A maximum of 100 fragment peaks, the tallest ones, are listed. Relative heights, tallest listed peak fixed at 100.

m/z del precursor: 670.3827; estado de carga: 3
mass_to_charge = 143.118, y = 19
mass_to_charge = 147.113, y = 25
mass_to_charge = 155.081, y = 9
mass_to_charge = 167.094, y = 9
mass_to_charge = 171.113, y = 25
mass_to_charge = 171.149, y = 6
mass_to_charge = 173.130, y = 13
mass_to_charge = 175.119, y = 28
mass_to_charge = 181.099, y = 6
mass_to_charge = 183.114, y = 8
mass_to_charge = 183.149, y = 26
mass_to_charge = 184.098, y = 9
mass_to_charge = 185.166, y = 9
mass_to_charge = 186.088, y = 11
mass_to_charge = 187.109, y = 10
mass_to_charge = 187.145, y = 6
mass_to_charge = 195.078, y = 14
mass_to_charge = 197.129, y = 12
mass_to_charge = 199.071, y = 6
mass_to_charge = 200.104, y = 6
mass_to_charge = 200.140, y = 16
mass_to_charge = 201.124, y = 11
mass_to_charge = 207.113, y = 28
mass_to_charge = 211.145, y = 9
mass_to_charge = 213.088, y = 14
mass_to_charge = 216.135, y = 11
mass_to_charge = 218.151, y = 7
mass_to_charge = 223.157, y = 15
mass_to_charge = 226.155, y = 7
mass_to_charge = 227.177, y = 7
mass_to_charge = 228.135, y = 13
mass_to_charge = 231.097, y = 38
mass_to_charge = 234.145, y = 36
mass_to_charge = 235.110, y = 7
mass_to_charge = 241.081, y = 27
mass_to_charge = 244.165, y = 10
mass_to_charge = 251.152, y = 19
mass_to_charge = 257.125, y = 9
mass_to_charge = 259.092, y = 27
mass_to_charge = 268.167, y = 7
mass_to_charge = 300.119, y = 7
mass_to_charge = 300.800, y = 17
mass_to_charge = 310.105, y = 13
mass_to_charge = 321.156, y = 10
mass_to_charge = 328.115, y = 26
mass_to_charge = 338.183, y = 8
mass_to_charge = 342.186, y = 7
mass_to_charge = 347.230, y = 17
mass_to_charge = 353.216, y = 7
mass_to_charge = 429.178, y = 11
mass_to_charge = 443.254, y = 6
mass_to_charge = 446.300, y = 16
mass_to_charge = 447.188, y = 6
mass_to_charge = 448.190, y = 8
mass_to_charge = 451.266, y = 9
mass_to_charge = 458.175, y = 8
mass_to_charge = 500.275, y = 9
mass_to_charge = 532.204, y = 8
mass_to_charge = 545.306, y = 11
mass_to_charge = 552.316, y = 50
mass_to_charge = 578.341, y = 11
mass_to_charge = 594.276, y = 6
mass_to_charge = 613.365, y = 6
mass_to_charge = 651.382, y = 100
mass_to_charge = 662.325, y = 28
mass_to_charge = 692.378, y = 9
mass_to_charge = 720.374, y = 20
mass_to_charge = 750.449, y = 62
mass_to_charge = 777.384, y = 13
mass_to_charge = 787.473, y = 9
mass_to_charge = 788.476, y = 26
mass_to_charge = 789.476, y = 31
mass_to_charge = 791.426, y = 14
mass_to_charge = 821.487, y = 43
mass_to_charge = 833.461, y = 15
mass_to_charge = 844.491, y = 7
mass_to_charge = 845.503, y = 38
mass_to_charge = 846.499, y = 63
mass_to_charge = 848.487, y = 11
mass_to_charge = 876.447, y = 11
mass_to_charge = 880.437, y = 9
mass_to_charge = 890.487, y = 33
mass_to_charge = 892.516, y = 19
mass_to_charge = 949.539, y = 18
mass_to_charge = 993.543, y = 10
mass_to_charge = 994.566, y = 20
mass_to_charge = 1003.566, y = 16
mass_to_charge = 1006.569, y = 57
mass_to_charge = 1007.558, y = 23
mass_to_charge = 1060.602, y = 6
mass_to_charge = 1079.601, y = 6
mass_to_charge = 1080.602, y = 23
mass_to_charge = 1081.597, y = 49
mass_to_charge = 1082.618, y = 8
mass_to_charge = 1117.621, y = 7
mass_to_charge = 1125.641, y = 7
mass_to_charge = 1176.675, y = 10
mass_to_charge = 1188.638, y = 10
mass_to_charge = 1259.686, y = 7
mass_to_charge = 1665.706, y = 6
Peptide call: VALQH(+57.02)NLGLGGAAVVTLYR
Estimated confidence: 0.65
Other contenders: (+57.02)-VALQHNLGLGGAAVVTLYR 0.05
The doubt is over which residue is modified.
Marked peaks for the leading candidate: 143.118 a2, 171.113 b2, 175.119 y1, 186.088 GGA internal, 200.104 GAA internal, 228.135 GLG internal, 257.125 GGAA internal, 321.156 y2-NH3, 338.183 y2, 451.266 y3, 552.316 y4, 651.382 y5, 720.374 b6, 750.449 y6, 821.487 y7, 833.461 b7, 890.487 b8, 892.516 y8, 949.539 y9, 1003.566 b9, 1006.569 y10, 1060.602 b10, 1117.621 b11, 1176.675 y12, 1188.638 b12, 1259.686 b13

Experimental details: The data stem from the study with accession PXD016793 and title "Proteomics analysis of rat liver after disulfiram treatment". Species: Rattus norvegicus. Sample details: strain: Sprague-Dawley; material: liver; treatment: disulfiram; dose: 100 mg/kg body weight; medium: standard diet; time: 12 weeks. The proteins were cleaved with trypsin. Fragmentation by HCD; spectra measured on Q Exactive.